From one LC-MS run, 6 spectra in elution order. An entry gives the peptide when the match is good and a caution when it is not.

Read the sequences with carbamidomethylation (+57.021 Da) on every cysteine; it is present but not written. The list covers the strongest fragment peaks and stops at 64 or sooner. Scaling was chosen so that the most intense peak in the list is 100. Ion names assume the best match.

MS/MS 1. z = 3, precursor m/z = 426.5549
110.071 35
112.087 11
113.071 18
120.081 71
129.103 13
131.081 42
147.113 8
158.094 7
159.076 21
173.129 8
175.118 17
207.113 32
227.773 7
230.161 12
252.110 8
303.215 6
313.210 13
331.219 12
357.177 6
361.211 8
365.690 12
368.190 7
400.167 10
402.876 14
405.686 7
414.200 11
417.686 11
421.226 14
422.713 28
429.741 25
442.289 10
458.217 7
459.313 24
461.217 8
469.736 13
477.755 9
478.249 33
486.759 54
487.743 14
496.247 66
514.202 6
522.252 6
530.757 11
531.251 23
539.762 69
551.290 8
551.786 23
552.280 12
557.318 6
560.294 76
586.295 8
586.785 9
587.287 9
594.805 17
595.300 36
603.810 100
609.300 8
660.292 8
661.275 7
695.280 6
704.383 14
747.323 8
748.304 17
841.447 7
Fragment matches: y1 = 175.118 | y2 = 303.215 | y3 = 459.313 | y3++ = 230.161 | y5++ = 361.211 | y6++ = 429.741 | y7++ = 486.759 | y8++ = 560.294 | y9++ = 603.810 | y9+++ = 402.876 | b2 = 159.076 | b9++ = 552.280 | y1-NH3 = 158.094 | y3-NH3 = 442.289 | y4-NH3 = 557.318 | y5-NH3 = 704.383 | y6-NH3 = 841.447 | y6-NH3++ = 421.226 | y7-H2O++ = 477.755 | y7-NH3++ = 478.249 | y8-H2O++ = 551.290 | y8-NH3++ = 551.786 | y9-H2O++ = 594.805 | y9-NH3++ = 595.300 | a2 = 131.081 | NH internal = 252.110 | NHFD internal = 514.202 | imm(H) = 110.071 | imm(R-NH3) = 112.087 | imm(F) = 120.081
Top candidate: ASFNHFDRKR (likely); ASFNHFDRRK (long shot)
The fragments do not clearly separate these candidates.

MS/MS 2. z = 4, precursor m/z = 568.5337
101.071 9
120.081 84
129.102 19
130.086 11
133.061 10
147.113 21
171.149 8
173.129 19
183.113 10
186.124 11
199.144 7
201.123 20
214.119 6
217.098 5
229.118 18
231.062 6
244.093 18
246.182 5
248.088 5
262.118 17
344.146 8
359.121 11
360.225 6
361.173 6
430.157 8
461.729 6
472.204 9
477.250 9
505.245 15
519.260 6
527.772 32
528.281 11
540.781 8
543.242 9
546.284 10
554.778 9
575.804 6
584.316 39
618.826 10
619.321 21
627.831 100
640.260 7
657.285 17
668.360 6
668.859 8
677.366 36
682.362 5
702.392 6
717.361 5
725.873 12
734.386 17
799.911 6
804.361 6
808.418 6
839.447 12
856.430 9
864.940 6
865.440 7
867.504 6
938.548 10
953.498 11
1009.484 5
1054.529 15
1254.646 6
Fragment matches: y1 = 147.113 | y2 = 246.182 | y3 = 360.225 | y5 = 546.284 | y6 = 702.392 | y7 = 839.447 | y8 = 953.498 | y8++ = 477.250 | y9 = 1054.529 | y9++ = 527.772 | y10++ = 584.316 | y11 = 1254.646 | y11++ = 627.831 | y12++ = 677.366 | y13++ = 734.386 | y15++ = 864.940 | b2 = 229.118 | b3 = 344.146 | b4 = 472.204 | b5 = 543.242 | b6 = 657.285 | b7 = 804.361 | y1-H2O = 129.102 | y1-NH3 = 130.086 | y5-H2O = 528.281 | y9-NH3++ = 519.260 | y10-NH3++ = 575.804 | y11-H2O++ = 618.826 | y11-NH3++ = 619.321 | y12-H2O++ = 668.360 | y12-NH3++ = 668.859 | y13-NH3++ = 725.873 | y15-NH3++ = 856.430 | b6-NH3 = 640.260 | a2 = 201.123 | NV-CO internal = 186.124 | NV internal = 214.119 | DD internal = 231.062 | DQ internal = 244.093 | NF internal = 262.118 | DDQ internal = 359.121 | DDQA internal = 430.157 | imm(Q) = 101.071 | imm(F) = 120.081 | y15++ M+1 = 865.440
Top candidate: LDDQANFNVSLTNHRGENVK (near certain)
Theoretical neutral mass: 2270.1040 Da; Mass error: +0.8 ppm; Protein's organism: Mus musculus; Stretches of unproven order: L1-D2, G16-E17

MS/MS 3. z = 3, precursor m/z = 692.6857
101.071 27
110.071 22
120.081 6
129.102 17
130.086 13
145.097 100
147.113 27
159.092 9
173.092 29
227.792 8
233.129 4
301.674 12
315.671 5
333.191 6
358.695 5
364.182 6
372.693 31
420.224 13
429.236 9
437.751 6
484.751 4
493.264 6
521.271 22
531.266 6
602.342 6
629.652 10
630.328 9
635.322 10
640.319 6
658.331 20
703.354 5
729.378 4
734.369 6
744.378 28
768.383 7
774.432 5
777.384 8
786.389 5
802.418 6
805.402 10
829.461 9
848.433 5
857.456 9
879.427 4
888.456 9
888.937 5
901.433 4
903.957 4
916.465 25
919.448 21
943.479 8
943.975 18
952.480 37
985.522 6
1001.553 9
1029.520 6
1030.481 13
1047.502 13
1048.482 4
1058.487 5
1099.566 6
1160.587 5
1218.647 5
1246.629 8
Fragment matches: y1 = 147.113 | y2 = 333.191 | y3 = 420.224 | y4 = 521.271 | y5 = 658.331 | y6 = 805.402 | y7 = 919.448 | y8 = 1047.502 | y9 = 1160.587 | y12++ = 744.378 | y14++ = 903.957 | y15++ = 952.480 | y15+++ = 635.322 | b2 = 173.092 | b6 = 703.354 | b7 = 802.418 | b8 = 916.465 | y1-H2O = 129.102 | y1-NH3 = 130.086 | y5-H2O = 640.319 | y7-H2O = 901.433 | y8-NH3 = 1030.481 | y15-H2O++ = 943.479 | y15-NH3++ = 943.975 | a2 = 145.097 | a7 = 774.432 | PYRN internal = 531.266 | imm(Q) = 101.071 | imm(H) = 110.071 | imm(F) = 120.081 | imm(W) = 159.092
Top candidate: TAPYRNVNIQNFHTSWK (near certain)
Theoretical neutral mass: 2075.0337 Da; Mass error: +0.8 ppm; Protein's organism: Mus musculus; Stretches of unproven order: T1-A2, Y4-R5

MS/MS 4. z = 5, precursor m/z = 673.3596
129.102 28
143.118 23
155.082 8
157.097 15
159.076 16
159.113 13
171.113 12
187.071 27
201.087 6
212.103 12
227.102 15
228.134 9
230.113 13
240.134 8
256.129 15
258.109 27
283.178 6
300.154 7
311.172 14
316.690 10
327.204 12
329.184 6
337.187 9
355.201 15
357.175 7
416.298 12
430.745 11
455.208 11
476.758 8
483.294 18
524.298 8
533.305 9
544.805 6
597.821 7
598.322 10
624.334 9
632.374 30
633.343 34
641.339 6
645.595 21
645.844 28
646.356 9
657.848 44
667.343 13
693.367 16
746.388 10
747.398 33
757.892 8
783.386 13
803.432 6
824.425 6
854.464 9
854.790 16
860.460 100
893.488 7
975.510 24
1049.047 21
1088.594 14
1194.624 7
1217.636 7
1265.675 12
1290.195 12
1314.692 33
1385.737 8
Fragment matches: y3 = 416.298 | y5 = 632.374 | y5++ = 316.690 | y6 = 747.398 | y7++ = 430.745 | y8 = 975.510 | y9 = 1088.594 | y9++ = 544.805 | y10 = 1217.636 | y11 = 1314.692 | y11++ = 657.848 | y12 = 1385.737 | y12++ = 693.367 | y13++ = 757.892 | y16+++ = 624.334 | y17+++ = 667.343 | y18++ = 1049.047 | y23++ = 1290.195 | y23+++ = 860.460 | y24+++ = 893.488 | b2 = 157.097 | b4 = 327.204 | b7 = 598.322 | b24++ = 1194.624 | a2 = 129.102 | GL-CO internal = 143.118 | PG internal = 155.082 | AS internal = 159.076 | GL internal = 171.113 | GE internal = 187.071 | EA internal = 201.087 | AAS-H2O internal = 212.103 | PE internal = 227.102 | GLG internal = 228.134 | AAS internal = 230.113 | PGT internal = 256.129 | GEA internal = 258.109 | LGE internal = 300.154 | AASV internal = 329.184 | KPE-H2O internal = 337.187 | KPE internal = 355.201 | GLGE internal = 357.175 | PGTVK internal = 483.294
Top candidate: VGLGEAASVPGTVKPEDKLEAPELDLDSELRK (near certain)
Theoretical neutral mass: 3361.7617 Da; Mass error: -0.0 ppm; Protein's organism: Mus musculus; Stretches of unproven order: V1-G2, L3-G4, E5-A7, P10-K14, D17-L19, S28-E29, L30-K32

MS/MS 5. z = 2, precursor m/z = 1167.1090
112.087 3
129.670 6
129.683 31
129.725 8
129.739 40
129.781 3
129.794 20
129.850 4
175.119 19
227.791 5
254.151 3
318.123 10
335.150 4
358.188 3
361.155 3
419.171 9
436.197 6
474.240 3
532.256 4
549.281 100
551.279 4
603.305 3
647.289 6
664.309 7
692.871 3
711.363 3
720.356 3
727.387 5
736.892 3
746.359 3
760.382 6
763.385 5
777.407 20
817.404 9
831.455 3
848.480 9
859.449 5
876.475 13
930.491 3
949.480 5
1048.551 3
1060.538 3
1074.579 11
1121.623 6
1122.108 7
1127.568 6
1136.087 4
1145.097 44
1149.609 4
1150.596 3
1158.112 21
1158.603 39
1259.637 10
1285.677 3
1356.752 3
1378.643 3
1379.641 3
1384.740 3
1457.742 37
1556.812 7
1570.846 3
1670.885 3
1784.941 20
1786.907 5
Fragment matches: y1 = 175.119 | y2 = 335.150 | y3 = 436.197 | y4 = 549.281 | y5 = 664.309 | y6 = 763.385 | y8 = 949.480 | y9 = 1048.551 | y11 = 1259.637 | y13 = 1457.742 | y14 = 1556.812 | y16++ = 930.491 | b5 = 474.240 | b7 = 777.407 | b8 = 876.475 | b10 = 1074.579 | b12 = 1285.677 | b13 = 1384.740 | b13++ = 692.871 | b15 = 1570.846 | b17 = 1784.941 | y2-NH3 = 318.123 | y3-NH3 = 419.171 | y4-NH3 = 532.256 | y5-NH3 = 647.289 | y6-NH3 = 746.359 | b3-H2O = 254.151 | b7-NH3 = 760.382 | b8-NH3 = 859.449 | b14-H2O++ = 727.387 | a8 = 848.480 | a13 = 1356.752 | prec-H2O++ = 1158.112 | prec-NH3++ = 1158.603 | TGMA internal = 361.155 | imm(R-NH3) = 112.087
Top candidate: LTGMAFRVPTPNVSVVDLTCR (near certain)
Theoretical neutral mass: 2332.2032 Da; Mass error: +0.1 ppm; Stretches of unproven order: L1-A5, F6-R7, P9-T10, P11-N12, S14-V15

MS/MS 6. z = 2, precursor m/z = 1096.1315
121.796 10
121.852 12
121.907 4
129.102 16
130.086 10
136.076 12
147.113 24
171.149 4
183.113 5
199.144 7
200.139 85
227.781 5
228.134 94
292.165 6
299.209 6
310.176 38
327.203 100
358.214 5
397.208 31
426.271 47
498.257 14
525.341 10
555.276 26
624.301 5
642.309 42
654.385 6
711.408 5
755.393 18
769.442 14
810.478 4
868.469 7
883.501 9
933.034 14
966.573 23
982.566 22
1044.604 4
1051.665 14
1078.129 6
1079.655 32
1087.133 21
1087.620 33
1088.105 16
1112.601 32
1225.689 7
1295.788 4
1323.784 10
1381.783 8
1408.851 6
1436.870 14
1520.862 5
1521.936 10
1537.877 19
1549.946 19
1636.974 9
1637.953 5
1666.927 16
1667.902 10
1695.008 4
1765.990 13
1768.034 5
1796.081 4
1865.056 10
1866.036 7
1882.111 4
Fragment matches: y1 = 147.113 | y2 = 310.176 | y3 = 397.208 | y4 = 498.257 | y5 = 555.276 | y6 = 642.309 | y7 = 755.393 | y8 = 868.469 | y10 = 1112.601 | y11 = 1225.689 | y12 = 1381.783 | y14 = 1537.877 | y14++ = 769.442 | y15 = 1666.927 | y16 = 1765.990 | y16++ = 883.501 | y17 = 1865.056 | y17++ = 933.034 | y18++ = 982.566 | b2 = 228.134 | b3 = 327.203 | b4 = 426.271 | b5 = 525.341 | b6 = 654.385 | b7 = 711.408 | b8 = 810.478 | b9 = 966.573 | b10 = 1079.655 | b12 = 1323.784 | b13 = 1436.870 | b14 = 1549.946 | b15 = 1636.974 | y1-H2O = 129.102 | y1-NH3 = 130.086 | y2-H2O = 292.165 | y6-H2O = 624.301 | y14-NH3 = 1520.862 | a2 = 200.139 | a3 = 299.209 | a10 = 1051.665 | a12 = 1295.788 | prec-H2O++ = 1087.133 | prec-NH3++ = 1087.620 | VV-CO internal = 171.149 | VV internal = 199.144 | IPF internal = 358.214 | imm(Y) = 136.076
Top candidate: NIVVVEGVRIPFLLSGTSYK (near certain)
Theoretical neutral mass: 2190.2412 Da; Mass error: +3.3 ppm; Protein's organism: Mus musculus; Stretches of unproven order: N1-I2, P11-F12

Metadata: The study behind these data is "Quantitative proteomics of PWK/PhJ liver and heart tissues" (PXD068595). The sample under study is from Mus musculus. Sample conditions: strain: PWK/PhJ; material: heart. The protein sample was treated with trypsin for digestion. Instrument = Orbitrap Exploris 480; fragmentation = HCD.